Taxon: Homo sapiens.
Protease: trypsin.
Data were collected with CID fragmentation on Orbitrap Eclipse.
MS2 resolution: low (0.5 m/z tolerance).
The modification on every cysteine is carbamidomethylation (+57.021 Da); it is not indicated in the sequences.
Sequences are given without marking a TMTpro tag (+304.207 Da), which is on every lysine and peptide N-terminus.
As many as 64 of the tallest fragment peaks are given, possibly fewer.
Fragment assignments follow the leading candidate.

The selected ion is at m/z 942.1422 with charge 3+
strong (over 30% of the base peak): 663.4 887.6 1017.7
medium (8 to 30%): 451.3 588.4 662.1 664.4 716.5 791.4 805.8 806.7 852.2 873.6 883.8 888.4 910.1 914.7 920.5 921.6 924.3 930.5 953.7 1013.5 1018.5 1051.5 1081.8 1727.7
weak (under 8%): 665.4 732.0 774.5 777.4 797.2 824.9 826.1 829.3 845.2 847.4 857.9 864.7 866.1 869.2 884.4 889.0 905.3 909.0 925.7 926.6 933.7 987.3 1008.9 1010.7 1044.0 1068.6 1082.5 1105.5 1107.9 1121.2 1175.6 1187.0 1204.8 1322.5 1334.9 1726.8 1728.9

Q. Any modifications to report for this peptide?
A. Yes. What should be reported: oxidation on M9.

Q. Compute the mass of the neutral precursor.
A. With 1.00728 as the proton mass, (m/z − 1.00728) × 3 = 2823.405 Da.

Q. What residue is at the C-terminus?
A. The residue is lysine (K).

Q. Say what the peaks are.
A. 451.3: y1, 588.4: b3, 662.1: b9²⁺, 663.4: y3, 664.4: y3 iso1, 716.5: b4, 774.5: y4-NH3, 777.4: b11²⁺, 791.4: y4, 805.8: b12²⁺, 887.6: b13²⁺, 920.5: y5-H2O, 1017.7: b15²⁺, 1051.5: y6, 1081.8: b16²⁺, 1322.5: b9

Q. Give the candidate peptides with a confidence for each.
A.
1. GILQGCNQM(+15.99)CAGYLFQPDK (prob. 0.99)

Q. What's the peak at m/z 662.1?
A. m/z 662.1 is due to b9²⁺, that is, the first 9 residues (GILQGCNQM), charge 2+.

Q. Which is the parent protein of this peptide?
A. Glutamate decarboxylase 1 (GAD1, Q99259), residues 422 to 440.

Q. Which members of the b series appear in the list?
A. b3, b4, b9, b11, b12, b13, b15 and b16.